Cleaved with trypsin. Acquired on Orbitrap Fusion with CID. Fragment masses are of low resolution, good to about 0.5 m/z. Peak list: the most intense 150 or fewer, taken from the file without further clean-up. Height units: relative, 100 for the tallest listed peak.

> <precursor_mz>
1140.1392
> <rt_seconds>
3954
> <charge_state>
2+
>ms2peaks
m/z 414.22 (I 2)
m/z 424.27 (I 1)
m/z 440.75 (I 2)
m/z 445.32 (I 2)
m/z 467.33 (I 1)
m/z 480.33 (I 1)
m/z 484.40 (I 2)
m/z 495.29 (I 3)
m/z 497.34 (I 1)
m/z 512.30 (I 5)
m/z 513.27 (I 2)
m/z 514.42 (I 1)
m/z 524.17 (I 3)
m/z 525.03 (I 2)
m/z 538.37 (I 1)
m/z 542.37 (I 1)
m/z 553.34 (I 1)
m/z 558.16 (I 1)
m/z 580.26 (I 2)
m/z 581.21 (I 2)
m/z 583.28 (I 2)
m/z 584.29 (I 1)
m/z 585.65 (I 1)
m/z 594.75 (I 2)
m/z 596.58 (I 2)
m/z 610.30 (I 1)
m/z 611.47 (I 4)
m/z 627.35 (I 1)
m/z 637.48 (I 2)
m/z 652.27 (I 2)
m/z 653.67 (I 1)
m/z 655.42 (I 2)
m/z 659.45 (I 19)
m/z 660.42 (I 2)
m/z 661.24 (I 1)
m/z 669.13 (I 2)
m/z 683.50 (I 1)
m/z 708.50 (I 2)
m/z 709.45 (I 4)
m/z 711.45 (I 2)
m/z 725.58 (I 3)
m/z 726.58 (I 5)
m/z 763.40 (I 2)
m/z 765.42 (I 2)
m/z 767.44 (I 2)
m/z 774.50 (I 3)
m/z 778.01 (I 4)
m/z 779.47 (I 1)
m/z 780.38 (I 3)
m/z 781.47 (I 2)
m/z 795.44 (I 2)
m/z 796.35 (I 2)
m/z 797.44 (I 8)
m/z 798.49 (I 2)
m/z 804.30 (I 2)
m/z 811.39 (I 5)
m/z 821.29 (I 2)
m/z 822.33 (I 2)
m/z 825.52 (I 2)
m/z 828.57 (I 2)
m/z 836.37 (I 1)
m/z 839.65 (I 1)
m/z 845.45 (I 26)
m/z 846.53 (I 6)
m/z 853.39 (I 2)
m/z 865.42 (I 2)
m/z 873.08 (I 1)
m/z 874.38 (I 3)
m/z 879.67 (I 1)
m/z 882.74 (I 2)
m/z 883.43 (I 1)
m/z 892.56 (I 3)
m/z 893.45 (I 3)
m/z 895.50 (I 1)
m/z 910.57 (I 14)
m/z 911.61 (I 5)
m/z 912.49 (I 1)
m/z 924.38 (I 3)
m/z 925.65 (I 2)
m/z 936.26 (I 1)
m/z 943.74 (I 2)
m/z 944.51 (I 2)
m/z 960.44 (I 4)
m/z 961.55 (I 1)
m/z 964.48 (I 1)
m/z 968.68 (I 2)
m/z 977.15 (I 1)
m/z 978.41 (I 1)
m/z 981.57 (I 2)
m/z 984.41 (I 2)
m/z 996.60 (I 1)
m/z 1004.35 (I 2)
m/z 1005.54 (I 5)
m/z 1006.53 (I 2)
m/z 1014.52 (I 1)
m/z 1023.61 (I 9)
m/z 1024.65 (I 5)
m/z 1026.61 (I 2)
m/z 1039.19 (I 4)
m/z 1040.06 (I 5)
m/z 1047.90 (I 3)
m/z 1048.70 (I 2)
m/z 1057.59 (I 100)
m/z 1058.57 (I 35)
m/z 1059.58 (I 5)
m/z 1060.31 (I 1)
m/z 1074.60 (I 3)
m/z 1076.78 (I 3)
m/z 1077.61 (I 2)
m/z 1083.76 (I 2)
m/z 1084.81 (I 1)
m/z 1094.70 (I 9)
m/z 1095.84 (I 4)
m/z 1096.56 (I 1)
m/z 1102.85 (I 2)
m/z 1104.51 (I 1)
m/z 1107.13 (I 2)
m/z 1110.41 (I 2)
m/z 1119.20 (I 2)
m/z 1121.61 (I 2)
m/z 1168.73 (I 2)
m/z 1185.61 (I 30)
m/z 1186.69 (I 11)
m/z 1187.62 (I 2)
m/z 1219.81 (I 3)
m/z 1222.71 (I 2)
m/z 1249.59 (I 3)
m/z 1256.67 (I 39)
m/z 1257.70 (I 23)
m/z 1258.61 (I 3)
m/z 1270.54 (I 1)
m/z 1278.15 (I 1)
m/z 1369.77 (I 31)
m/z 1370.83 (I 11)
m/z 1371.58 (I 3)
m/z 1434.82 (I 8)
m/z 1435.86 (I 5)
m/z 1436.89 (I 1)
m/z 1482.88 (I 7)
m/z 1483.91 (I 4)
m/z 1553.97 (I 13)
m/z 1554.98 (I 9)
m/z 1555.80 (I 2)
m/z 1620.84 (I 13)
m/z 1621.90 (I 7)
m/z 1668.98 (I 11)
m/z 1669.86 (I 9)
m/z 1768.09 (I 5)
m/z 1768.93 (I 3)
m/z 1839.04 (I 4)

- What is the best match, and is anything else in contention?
  ALQQAVDALLAKPDADTLQAAR
Match probability: 0.99
Other candidates: none found

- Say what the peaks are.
  y6: 659.45
y7 +D: 774.50
y8 +A: 845.45
y9 +D: 960.44
y10 +P: 1057.59
y11 +K: 1185.61
y12 +A: 1256.67
y13 +L: 1369.77
y14 +L: 1482.88
y15 +A: 1553.97
y16 +D: 1668.98
y17 +V: 1768.09
y18 +A: 1839.04
b5: 512.30
b6 +V: 611.47
b8 +DA: 797.44
b9 +L: 910.57
b10 +L: 1023.61
b11 +A: 1094.70
b14 +KPD: 1434.82
b16 +AD: 1620.84
b5-NH3: 495.29
b7-NH3: 709.45
b8-NH3: 780.38
b9-H2O: 892.56
b10-H2O: 1005.54
b11-H2O: 1076.78
b5 isotope: 513.27
y6 isotope: 660.42
b8 isotope: 798.49
y8 isotope: 846.53
b9 isotope: 911.61
y9 isotope: 961.55
b10 isotope: 1024.65
y10 isotope: 1058.57
b11 isotope: 1095.84
y11 isotope: 1186.69
y12 isotope: 1257.70
y13 isotope: 1370.83
b14 isotope: 1435.86
y14 isotope: 1483.91
y15 isotope: 1554.98
b16 isotope: 1621.90
y16 isotope: 1669.86
y17 isotope: 1768.93